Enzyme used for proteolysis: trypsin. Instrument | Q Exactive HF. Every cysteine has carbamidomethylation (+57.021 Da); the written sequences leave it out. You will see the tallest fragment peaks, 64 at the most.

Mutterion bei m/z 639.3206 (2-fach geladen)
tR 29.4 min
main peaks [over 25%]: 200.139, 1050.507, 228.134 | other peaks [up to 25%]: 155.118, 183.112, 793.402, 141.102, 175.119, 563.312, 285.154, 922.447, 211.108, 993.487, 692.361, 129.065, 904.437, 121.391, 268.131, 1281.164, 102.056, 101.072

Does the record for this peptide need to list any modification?
Negative.

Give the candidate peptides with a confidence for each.
NIGAETESTTVR, 99%

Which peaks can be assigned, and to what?
internal-GA-CO 101.072 | immonium E 102.056 | internal-GA 129.065 | y1 175.119 | a2 200.139 | b2-NH3 211.108 | b2 228.134 | b3-NH3 268.131 | b3 285.154 | y5 563.312 | y6 692.361 | y7 793.402 | y8-H2O 904.437 | y8 922.447 | y9 993.487 | y10 1050.507

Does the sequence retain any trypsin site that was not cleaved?
None present.

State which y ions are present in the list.
y1, y5, y6, y7, y8, y9 and y10.